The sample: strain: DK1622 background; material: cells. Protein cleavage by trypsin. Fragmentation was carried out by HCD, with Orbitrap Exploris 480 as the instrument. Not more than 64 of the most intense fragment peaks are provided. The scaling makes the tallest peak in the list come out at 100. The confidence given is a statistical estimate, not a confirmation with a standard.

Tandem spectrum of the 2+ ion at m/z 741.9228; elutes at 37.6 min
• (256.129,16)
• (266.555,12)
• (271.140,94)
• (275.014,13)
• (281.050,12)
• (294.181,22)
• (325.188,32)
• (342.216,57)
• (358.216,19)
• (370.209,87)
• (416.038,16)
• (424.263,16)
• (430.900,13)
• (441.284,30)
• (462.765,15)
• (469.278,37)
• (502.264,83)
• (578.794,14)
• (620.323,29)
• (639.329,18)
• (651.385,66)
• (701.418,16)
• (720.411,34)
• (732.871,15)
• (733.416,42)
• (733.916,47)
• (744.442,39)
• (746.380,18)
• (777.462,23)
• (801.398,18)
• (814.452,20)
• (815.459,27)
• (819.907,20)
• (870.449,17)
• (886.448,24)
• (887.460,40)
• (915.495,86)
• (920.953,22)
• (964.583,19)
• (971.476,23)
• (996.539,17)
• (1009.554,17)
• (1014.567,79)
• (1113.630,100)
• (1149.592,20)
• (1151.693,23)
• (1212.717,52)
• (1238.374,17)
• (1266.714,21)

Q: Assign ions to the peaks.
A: 1113.630 y9, 271.140 b4, 370.209 b5, 915.495 y7, 1014.567 y8, 651.385 y5, 342.216 a5, 1212.717 y10, 733.916 precursor-NH3²⁺ M+1, 733.416 precursor-NH3²⁺, 469.278 b6, 441.284 a6, 294.181 y2, 814.452 y6

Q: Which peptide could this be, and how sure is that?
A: GGGVVVVTYPFIFK (99%)